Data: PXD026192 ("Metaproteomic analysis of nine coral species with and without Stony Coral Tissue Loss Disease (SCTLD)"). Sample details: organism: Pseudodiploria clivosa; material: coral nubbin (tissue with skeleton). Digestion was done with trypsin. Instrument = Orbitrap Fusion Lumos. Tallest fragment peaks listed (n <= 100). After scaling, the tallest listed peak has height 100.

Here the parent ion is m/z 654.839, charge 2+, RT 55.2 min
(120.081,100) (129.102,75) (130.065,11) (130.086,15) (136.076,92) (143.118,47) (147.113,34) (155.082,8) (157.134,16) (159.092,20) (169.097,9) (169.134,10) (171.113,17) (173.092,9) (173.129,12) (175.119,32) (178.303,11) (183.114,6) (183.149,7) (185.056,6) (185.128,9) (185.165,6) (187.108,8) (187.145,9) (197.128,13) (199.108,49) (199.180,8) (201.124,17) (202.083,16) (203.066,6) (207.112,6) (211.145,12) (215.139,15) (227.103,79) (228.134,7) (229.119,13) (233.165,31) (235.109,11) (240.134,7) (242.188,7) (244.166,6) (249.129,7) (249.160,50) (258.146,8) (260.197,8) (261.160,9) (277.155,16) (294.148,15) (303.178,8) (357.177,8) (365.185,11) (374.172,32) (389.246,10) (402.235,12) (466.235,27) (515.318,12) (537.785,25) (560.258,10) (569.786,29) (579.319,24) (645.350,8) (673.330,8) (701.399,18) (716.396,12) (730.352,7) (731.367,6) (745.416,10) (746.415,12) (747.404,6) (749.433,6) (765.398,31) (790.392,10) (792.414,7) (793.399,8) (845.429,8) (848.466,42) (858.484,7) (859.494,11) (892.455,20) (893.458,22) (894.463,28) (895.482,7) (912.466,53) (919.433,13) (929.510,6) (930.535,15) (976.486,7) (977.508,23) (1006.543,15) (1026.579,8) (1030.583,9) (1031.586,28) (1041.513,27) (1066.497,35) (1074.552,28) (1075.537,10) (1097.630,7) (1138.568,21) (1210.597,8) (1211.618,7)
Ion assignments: 147.113 is y1 +K; 294.148 is y2 +M(ox); 365.185 is y3 +A; 466.235 is y4 +T; 579.319 is y5 +L; 765.398 is y6 +W; 912.466 is y7 +F; 1041.513 is y8 +E; 1138.568 is y9 +P; 569.786 is y9++; 171.113 is b2 +GI; 730.352 is b6; 129.102 is y1-H2O; 130.086 is y1-NH3; 402.235 is y4-CH4SO; 515.318 is y5-CH4SO; 701.399 is y6-CH4SO; 848.466 is y7-CH4SO; 894.463 is y7-H2O; 977.508 is y8-CH4SO; 537.785 is y9-CH4SO++; 143.118 is a2; 374.172 is PEF internal; 120.081 is imm F; 159.092 is imm W
Plausible peptides:
#1 GIPEFWLTAM(ox)K (prob. 99%)
Modifications: oxidation on M10 | Chemical formula: C62H93N13O16S | Calculated monoisotopic mass: 1307.6584 Da | Intensity explained: 41% | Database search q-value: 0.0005